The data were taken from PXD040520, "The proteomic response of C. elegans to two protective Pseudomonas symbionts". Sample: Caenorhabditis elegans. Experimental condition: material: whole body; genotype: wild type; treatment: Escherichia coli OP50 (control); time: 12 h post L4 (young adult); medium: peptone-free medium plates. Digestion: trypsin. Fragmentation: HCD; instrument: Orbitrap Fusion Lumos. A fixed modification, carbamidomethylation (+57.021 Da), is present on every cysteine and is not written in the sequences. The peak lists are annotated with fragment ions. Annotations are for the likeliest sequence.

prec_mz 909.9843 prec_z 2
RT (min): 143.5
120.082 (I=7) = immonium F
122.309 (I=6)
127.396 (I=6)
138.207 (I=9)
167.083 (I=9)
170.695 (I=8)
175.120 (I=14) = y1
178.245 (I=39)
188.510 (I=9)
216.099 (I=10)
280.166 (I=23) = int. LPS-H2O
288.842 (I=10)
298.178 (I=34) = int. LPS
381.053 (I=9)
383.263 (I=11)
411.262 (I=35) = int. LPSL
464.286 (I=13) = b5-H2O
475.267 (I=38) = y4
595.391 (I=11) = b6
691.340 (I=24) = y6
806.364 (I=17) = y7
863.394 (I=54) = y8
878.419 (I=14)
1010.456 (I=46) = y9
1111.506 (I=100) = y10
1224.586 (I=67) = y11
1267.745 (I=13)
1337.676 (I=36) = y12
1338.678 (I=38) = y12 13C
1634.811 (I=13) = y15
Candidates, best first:
1. ALPSLLITFGDTDSNVR - 99%
Molecular formula: C80H131N21O27
Intensity explained: 79%
Cleavages seen: 10 of 16
From protein: TOG domain-containing protein (gcn-1, B3CJ34)
Species: Caenorhabditis elegans